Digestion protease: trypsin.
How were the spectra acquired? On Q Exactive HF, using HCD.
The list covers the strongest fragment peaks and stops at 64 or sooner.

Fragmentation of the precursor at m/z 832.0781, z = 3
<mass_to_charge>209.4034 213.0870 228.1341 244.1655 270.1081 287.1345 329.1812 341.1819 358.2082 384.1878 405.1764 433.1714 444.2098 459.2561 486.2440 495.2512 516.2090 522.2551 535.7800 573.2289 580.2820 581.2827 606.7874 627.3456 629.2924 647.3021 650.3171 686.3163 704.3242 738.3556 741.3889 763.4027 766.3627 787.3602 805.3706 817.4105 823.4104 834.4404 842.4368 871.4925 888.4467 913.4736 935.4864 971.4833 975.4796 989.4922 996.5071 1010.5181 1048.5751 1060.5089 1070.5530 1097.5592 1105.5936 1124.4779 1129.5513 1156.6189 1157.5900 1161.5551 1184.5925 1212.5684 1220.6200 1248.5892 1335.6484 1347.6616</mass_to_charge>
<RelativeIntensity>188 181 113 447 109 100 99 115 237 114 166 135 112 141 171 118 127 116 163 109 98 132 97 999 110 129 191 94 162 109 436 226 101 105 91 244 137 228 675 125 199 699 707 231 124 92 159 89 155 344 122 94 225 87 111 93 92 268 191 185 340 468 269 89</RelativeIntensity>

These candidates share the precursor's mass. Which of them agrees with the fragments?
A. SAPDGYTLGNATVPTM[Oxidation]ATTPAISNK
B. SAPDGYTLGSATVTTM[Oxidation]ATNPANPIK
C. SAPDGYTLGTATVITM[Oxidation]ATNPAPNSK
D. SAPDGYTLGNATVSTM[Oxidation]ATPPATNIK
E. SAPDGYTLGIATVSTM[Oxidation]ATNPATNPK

E. Matched b and y ion counts: 1 for A, 1 for B, 2 for C, 1 for D and 14 for E.

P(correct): 0.95
Marked peaks: 627.3456 -> y6, 913.4736 -> y9, 842.4368 -> y8, 1248.5892 -> y12, 244.1655 -> y2, 741.3889 -> y7, 1060.5089 -> y10, 1161.5551 -> y11, 358.2082 -> y3, 1184.5925 -> y12-CH4SO, 213.0870 -> int PD, 996.5071 -> y10-CH4SO, 459.2561 -> y4, 433.1714 -> int PDGY, 581.2827 -> y11 2+, 647.3021 -> int PDGYTL, 975.4796 -> b10, 341.1819 -> y3-NH3, 384.1878 -> int ATNP, 228.1341 -> a3, 1129.5513 -> b12-H2O, 270.1081 -> int PDG, 573.2289 -> b6-H2O, 787.3602 -> b8-H2O, 287.1345 -> int ATN, 1097.5592 -> y11-CH4SO, 805.3706 -> b8, 1347.6616 -> y13